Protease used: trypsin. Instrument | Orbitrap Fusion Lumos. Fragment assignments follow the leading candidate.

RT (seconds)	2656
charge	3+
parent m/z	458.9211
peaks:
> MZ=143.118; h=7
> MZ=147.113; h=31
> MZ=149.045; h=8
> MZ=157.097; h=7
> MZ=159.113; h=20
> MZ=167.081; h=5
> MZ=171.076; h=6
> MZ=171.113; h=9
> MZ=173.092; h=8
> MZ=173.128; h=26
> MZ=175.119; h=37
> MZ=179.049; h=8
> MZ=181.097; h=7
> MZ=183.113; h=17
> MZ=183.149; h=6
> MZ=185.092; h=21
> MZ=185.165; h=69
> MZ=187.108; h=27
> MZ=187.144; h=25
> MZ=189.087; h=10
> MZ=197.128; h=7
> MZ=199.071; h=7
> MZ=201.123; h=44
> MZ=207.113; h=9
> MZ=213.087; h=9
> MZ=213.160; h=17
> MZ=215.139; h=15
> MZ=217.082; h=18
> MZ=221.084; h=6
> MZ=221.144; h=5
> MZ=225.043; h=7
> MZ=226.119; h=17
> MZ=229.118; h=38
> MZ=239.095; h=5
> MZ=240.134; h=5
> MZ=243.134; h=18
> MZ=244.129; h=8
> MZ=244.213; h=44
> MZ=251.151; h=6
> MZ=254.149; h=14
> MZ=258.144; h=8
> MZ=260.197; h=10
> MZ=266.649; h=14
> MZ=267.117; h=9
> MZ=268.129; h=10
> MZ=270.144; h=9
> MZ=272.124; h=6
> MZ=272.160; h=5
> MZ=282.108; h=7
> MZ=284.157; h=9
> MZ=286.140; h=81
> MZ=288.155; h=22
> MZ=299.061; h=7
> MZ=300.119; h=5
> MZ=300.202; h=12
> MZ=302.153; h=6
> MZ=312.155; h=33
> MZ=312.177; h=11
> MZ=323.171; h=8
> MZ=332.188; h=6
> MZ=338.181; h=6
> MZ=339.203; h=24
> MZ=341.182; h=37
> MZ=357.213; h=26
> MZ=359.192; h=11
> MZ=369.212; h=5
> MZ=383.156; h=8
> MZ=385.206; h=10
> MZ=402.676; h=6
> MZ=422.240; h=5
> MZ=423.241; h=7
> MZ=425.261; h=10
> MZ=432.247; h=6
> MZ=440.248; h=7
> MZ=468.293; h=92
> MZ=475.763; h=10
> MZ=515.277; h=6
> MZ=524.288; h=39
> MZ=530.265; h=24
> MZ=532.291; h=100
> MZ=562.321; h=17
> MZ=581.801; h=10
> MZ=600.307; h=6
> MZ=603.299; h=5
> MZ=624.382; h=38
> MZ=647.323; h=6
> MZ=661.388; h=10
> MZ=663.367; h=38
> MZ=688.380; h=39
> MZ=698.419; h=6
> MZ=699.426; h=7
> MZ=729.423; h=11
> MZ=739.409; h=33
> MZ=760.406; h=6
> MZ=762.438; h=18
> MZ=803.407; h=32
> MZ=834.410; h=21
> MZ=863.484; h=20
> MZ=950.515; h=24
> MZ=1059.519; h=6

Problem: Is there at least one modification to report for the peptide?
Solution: Negative.

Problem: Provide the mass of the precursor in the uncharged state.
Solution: (m/z − 1.00728) × 3 = 1373.741 Da.

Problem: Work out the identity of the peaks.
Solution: y_1 at 175.119; y_2 at 312.177; y_3 at 425.261; y_4 at 562.321; y_5 at 663.367; y_5(2+) at 332.188; y_6 at 762.438; y_7 at 863.484; y_7(2+) at 432.247; y_8 at 950.515; y_8(2+) at 475.763; y_9(2+) at 524.288; y_10(2+) at 581.801; b_2 at 213.160; b_10(2+) at 532.291; y_7-H2O(2+) at 423.241; y_9-H2O(2+) at 515.277; a_2 at 185.165; internal PST-H2O at 268.129; internal STV-H2O at 270.144; internal DPS-H2O at 282.108; internal PST at 286.140; internal STV at 288.155; internal DPS at 300.119; internal VDP at 312.155; internal VTH at 338.181; internal PSTV at 385.206

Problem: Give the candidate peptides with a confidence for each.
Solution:
* LVDPSTVTHLHR: almost certain

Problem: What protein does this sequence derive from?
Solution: Proteasome subunit alpha type (EHI_153190, C4LSB1), residues 57 to 68.

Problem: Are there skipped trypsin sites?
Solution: Missed cleavages: none.

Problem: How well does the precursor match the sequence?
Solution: Since the calculated m/z is 458.9211, the error works out to -0.1 ppm.

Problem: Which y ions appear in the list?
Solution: y1, y2, y3, y4, y5, y6, y7, y8, y9 and y10.